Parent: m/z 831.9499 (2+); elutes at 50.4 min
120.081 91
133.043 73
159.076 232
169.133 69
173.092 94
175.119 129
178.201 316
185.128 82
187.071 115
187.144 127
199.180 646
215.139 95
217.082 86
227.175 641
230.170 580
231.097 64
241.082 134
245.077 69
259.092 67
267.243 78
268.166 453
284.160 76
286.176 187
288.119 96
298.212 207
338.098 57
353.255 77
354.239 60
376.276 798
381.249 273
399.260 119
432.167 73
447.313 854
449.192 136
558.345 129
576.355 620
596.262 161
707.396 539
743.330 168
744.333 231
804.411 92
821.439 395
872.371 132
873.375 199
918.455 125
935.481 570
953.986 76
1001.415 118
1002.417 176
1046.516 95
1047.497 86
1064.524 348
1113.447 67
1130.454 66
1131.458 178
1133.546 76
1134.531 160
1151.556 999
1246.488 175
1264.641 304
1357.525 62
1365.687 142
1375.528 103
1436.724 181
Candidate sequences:
1. ILATLSENNMEAK[TMT6plex] - confident
Modified residues: a TMT 6/10/11-plex tag on K13
Formula: C68[13C]4H124N17[15N]O24S
Monoisotopic mass: 1661.8861 Da
Error: -0.5 ppm
Intensity explained: 72%
Bonds covered: 11 of 12
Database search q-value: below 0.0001
Taxon: Mus musculus
Stretches of unproven order: none
Fragment matches: 173.092 is AT internal | 185.128 is LA internal | 187.144 is TL-CO internal | 199.180 is a(2)+ | 215.139 is TL internal | 217.082 is SE internal | 227.175 is b(2)+ | 230.170 is cleaved tag | 268.166 is LAT-H2O internal | 286.176 is LAT internal | 298.212 is b(3)+ | 376.276 is y(1)+ | 381.249 is b(4)-H2O+ | 399.260 is b(4)+ | 447.313 is y(2)+ | 558.345 is y(3)-H2O+ | 576.355 is y(3)+ | 707.396 is y(4)+ | 804.411 is y(5)-NH3+ | 821.439 is y(5)+ | 918.455 is y(6)-NH3+ | 935.481 is y(6)+ | 1046.516 is y(7)-H2O+ | 1047.497 is y(7)-NH3+ | 1064.524 is y(7)+ | 1133.546 is y(8)-H2O+ | 1134.531 is y(8)-NH3+ | 1151.556 is y(8)+ | 1264.641 is y(9)+ | 1365.687 is y(10)+ | 1436.724 is y(11)+

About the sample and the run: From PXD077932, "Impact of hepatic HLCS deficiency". The sample comes from Mus musculus. Recorded for this sample: run type: fraction series; material: liver; genotype: Hlcs floxed; time: 24 h fasted; tmt mix: eGFP-injected control and iCre-injected Hlcs liver knockout; fraction: 13. The proteins were cleaved with trypsin. Spectra from Orbitrap Fusion Lumos, fragmentation method HCD.